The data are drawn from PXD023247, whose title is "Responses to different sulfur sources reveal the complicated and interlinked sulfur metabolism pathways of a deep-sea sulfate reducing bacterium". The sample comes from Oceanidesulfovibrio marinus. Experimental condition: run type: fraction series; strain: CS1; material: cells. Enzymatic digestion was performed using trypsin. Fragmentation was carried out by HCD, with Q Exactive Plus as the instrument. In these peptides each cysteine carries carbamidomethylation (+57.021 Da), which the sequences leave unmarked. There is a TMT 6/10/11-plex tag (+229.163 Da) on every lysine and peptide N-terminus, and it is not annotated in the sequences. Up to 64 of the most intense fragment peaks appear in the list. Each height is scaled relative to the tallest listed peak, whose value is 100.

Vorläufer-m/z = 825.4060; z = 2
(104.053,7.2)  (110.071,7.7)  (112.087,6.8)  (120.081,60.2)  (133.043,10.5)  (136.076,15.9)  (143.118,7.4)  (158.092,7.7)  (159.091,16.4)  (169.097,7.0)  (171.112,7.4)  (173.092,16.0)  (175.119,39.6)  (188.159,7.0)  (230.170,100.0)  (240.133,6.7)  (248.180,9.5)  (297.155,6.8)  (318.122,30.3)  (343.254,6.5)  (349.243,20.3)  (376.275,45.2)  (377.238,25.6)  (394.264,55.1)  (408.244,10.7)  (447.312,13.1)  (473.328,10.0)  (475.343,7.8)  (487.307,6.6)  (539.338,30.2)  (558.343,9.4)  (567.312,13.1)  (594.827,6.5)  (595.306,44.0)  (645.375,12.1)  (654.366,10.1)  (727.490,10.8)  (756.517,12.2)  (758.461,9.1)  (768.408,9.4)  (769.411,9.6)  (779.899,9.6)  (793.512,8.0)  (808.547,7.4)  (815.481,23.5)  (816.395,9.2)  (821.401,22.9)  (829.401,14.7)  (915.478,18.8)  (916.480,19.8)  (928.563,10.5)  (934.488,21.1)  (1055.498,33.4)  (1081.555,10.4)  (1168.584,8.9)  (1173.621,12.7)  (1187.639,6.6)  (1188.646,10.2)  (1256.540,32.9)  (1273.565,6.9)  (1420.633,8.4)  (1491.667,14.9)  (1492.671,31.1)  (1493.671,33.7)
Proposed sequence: FW[Dioxidation]PELFSFCR
Reliability: 90%
Mods: dioxidation on W2 | Chemical formula: C76[13C]4H109N16[15N]O19S | Precursor error: +3.9 ppm | Explained intensity: 49% | Residues whose order the peaks leave open: P3-E4, F8-C9
Ions assigned: 112.087 = R-NH3 immonium | 120.081 = F immonium | 133.043 = C(cam) immonium | 158.092 = y1-NH3 | 159.091 = W immonium | 175.119 = y1 | 230.170 = whole tag | 318.122 = y2-NH3 | 349.243 = a1 | 377.238 = b1 | 567.312 = a2 | 595.306 = b2 | 816.395 = parent-H2O++ | 821.401 = b4 | 829.401 = y6 | 916.480 = b5-H2O | 934.488 = b5 | 1055.498 = y8 | 1081.555 = b6 | 1168.584 = b7 | 1256.540 = y9-NH3 | 1273.565 = y9